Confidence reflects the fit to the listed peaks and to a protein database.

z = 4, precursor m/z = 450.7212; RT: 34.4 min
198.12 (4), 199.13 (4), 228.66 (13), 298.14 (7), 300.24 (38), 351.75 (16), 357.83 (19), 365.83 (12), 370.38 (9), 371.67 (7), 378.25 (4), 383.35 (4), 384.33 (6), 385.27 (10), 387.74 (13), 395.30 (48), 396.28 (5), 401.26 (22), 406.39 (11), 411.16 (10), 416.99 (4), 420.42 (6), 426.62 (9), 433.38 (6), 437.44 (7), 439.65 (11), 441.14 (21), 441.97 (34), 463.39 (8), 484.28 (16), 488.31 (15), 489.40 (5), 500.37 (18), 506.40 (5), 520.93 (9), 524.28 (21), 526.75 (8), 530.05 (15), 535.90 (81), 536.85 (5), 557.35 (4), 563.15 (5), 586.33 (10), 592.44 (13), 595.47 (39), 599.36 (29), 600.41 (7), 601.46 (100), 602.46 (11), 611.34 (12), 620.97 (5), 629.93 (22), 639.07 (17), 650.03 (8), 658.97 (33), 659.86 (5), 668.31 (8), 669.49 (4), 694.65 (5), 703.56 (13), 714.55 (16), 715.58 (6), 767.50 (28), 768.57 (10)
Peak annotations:
395.30	y3+ +FTK
524.28	y4+ +E
611.34	y5+ +S
500.37	y8++ +KEM
535.90	y9++ +A
357.83	y9+++
601.46	y10++ +M
658.97	y11++ +D
385.27	b3+ +IRD
484.28	b4+ +V
599.36	b5+ +D
300.24	b5++
365.83	b6++ +M
530.05	b9++ +AKE
595.47	b10++ +M
639.07	b11++ +S
703.56	b12++ +E
378.25	y3-NH3+
520.93	b9-H2O++
586.33	b10-H2O++
629.93	b11-H2O++
401.26	b7++ or y10+++
396.28	y3+ iso1
600.41	b5+ iso1
Likeliest peptide: IRDVDMAKEMSEFTK
Confidence: 0.99
Share of listed intensity explained: 62%
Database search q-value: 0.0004

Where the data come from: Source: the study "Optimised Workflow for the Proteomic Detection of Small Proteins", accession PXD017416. The specimen is from Bacillus subtilis subsp. subtilis str. 168. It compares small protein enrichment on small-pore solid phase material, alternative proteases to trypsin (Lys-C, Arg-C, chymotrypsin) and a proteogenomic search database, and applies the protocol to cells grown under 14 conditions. Sample conditions: strain: 168 trp+; material: cells (intracellular proteins); extract: Arg-C digest; method: LTQ Orbitrap Elite, CID. Proteins were cut into peptides with trypsin. Fragment ions were generated by CID. MS2 resolution: low (0.5 m/z tolerance).